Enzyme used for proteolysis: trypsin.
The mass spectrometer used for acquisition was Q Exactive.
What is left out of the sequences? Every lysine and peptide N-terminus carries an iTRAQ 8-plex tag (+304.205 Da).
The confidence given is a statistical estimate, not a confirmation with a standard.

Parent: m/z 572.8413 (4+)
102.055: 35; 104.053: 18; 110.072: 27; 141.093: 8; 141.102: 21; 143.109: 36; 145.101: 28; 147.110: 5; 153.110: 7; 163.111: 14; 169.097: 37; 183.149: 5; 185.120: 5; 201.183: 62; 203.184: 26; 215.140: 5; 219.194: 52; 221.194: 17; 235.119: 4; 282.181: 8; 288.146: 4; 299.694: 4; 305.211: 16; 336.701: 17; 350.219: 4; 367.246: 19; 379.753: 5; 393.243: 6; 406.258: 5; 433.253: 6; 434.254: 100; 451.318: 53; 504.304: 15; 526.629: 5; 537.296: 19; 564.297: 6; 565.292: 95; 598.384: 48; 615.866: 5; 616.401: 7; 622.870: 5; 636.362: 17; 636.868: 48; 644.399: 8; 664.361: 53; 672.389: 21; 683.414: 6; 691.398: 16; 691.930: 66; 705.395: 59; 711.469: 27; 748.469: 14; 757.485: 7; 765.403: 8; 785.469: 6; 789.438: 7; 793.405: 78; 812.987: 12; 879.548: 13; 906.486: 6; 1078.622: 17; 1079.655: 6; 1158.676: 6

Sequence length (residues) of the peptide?
It contains 14 residues.

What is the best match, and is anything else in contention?
EMVELPLRHPALFK (prob. 99%)

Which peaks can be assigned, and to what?
434.254	b(1)
565.292	b(2)
793.405	b(4)
691.930	y(9)^2
705.395	b(9)^2
664.361	b(3)
451.318	y(1)
598.384	y(2)
636.868	b(8)^2
169.097	PA internal
102.055	E immonium
110.072	H immonium
711.469	y(3)
141.102	PA-28 internal
672.389	PLRHPA internal
367.246	PLR internal
537.296	a(2)
104.053	M immonium
636.362	a(3)
305.211	intact tag
504.304	PLRH internal
748.469	y(10)^2
879.548	y(5)
812.987	y(11)^2
282.181	PAL internal
789.438	b(11)^2
906.486	b(5)
683.414	y(9)-17^2
406.258	a(1)
526.629	b(11)^3
235.119	HP internal
299.694	y(2)^2